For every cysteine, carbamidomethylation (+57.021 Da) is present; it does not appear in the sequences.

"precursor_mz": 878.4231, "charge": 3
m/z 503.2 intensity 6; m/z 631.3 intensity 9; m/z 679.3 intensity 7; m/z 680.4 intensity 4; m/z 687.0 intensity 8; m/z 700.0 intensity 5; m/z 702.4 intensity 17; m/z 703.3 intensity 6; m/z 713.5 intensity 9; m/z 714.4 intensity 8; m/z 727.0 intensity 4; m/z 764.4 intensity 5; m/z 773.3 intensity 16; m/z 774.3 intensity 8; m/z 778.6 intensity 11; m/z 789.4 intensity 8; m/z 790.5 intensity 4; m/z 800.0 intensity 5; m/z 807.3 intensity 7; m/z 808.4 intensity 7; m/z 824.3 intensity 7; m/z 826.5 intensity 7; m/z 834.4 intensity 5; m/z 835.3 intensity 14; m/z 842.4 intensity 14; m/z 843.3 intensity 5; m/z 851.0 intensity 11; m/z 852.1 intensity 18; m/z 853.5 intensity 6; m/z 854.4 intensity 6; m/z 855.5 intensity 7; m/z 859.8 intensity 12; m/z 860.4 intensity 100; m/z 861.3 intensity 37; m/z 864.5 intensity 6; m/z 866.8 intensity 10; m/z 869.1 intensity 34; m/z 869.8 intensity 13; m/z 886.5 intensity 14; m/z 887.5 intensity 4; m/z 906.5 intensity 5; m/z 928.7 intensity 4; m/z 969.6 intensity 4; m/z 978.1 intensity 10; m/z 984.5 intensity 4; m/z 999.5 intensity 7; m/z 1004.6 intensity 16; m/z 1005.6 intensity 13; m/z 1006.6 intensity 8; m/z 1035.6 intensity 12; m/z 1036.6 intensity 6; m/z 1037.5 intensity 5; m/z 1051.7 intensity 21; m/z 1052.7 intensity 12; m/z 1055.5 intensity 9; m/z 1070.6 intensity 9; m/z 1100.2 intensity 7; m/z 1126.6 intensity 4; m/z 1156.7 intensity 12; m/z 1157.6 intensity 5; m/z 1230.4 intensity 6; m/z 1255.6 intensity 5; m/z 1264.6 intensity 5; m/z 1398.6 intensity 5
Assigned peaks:
m/z 679.3: y5
m/z 778.6: y6 +V
m/z 906.5: y7 +Q
m/z 1264.6: y10 +TQE
m/z 808.4: y13++ +STY
m/z 855.5: b8
m/z 864.5: b15++
m/z 928.7: b16++ +Q
m/z 978.1: b17++ +V
m/z 1100.2: b19++ +DE
m/z 1156.7: b20++ +I
m/z 1035.6: y8 or b18++
Best candidate: RAQTAQAQYSTYTQEQVDEIFR - 0.90
Mods: none | Monoisotopic mass: 2632.2518 Da | Precursor mass error: -1.6 ppm | Share of listed intensity explained: 14% | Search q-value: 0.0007

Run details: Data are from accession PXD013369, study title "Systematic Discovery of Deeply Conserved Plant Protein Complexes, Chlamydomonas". Origin (species): Chlamydomonas reinhardtii. Sample details: run type: fraction series; strain: UTEX 2337 (cell wall-less); material: whole cells; extract: nuclear extract (CelLytic PN kit); method: size exclusion fractionation (BioSep-SEC-s4000), Orbitrap Fusion; fraction: 14. For digestion, trypsin was used. Expect fragment mass errors of up to 0.5 m/z.